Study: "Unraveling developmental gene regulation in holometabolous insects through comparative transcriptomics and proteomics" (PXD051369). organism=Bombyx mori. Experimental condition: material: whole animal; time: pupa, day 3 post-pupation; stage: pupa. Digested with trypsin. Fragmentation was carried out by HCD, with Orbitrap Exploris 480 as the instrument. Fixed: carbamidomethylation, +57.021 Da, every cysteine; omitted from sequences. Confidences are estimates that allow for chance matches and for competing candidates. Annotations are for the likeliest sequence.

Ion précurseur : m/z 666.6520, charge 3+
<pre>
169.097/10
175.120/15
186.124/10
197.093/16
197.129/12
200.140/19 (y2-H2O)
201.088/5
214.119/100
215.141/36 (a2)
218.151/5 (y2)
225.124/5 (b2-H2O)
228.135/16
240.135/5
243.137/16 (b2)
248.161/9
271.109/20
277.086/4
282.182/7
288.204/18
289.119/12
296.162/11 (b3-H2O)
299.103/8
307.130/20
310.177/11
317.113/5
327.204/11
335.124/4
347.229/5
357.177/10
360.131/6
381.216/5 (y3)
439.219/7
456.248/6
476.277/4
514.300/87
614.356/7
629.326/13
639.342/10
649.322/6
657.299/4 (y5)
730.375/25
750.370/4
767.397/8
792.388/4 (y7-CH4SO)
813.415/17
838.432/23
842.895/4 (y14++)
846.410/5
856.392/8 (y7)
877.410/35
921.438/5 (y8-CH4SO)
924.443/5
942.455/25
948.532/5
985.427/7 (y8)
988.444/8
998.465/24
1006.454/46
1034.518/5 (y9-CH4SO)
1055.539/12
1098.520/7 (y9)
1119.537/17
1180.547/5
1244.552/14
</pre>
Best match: ELAAEEEKLEAQM[+15.9949]EYAK (very likely)
Mods: oxidation on M13; Theoretical neutral mass: 1996.9299 Da; Error: +2.1 ppm; Bond coverage: 8 of 16; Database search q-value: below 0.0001; Neutral mass: 1996.934 Da
Likely co-fragmented peptide: VNIEM[+15.9949]TDPEIR/2 at m/z 666.83, with y1 at 175.12; b2 at 214.12; y2 at 288.20; b3 at 327.20; b4 at 456.25; y4 at 514.30; y5 at 629.33; y6 at 730.38; y7 at 877.41; y8 at 1006.45; y9 at 1119.54